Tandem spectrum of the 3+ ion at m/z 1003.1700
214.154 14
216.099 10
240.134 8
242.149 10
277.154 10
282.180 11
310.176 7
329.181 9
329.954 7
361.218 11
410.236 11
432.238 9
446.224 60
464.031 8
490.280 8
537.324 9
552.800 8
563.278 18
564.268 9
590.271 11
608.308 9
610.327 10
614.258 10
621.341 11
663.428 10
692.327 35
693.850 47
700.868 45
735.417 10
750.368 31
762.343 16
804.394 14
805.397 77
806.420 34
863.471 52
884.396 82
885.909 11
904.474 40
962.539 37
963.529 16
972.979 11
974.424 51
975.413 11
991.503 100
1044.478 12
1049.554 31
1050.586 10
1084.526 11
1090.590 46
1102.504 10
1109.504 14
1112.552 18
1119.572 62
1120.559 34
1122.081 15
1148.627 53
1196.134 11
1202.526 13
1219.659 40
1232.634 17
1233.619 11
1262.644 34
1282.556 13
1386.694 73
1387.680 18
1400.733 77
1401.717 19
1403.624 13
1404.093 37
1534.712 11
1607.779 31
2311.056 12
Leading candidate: ISLLHVEQEVAGDDTPALQSVLESDSVR (0.90)
Modifications: none
Molecular formula: C128H211N35O48
Calculated monoisotopic mass: 3006.5146 Da
Bonds covered: 13 of 27
Neutral mass: 3006.488 Da
Stretches of unproven order: I1-V6, E7-E9, G12-T15, P16-A17, S24-D25, S26-R28
Assignments:
282.18 → internal PAL
329.18 → internal LQS
361.22 → y3
410.24 → internal PALQ
563.28 → y5
608.31 → y11-NH3++
610.33 → b11++
663.43 → b6
692.33 → y6
700.87 → y13++
804.39 → b15++
805.40 → y7
904.47 → y8
991.50 → y9
1049.55 → b9
1119.57 → y10
1148.63 → b10
1219.66 → b11
1232.63 → y11
1400.73 → y13
1607.78 → b15

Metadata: Sample from Homo sapiens. Sample conditions: material: cultured cells; medium: RPMI 1640 with 10% fetal calf serum. Fragmentation type: HCD.